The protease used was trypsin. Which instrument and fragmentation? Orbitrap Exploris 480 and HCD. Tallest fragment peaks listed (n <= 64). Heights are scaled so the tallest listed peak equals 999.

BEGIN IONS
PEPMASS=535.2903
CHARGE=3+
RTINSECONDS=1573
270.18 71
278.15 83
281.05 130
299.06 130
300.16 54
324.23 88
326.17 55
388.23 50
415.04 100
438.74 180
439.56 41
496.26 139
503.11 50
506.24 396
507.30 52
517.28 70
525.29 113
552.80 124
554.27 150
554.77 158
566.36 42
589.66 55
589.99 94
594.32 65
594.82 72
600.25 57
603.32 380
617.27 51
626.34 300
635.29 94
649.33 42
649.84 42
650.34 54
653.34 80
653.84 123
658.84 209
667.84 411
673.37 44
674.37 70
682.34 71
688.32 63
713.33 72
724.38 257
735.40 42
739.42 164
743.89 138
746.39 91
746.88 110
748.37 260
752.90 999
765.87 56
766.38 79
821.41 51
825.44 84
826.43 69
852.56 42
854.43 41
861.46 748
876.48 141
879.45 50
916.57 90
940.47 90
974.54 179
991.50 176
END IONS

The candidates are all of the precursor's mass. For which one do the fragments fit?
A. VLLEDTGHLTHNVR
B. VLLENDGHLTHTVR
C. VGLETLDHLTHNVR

The answer is C. Matched b and y ions: 7 for A, 3 for B and 14 for C.

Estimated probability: 99%
Peak annotations: y3 (388.23), y4 (525.29), y5 (626.34), y6 (739.42), y7 (876.48), y7++ (438.74), y8 (991.50), y8++ (496.26), y9++ (552.80), y10++ (603.32), y11++ (667.84), y12++ (724.38), y13++ (752.90), b3 (270.18), y10-H2O++ (594.32), y11-H2O++ (658.84), y13-H2O++ (743.89), int GLE (300.16), y10-H2O++ iso1 (594.82)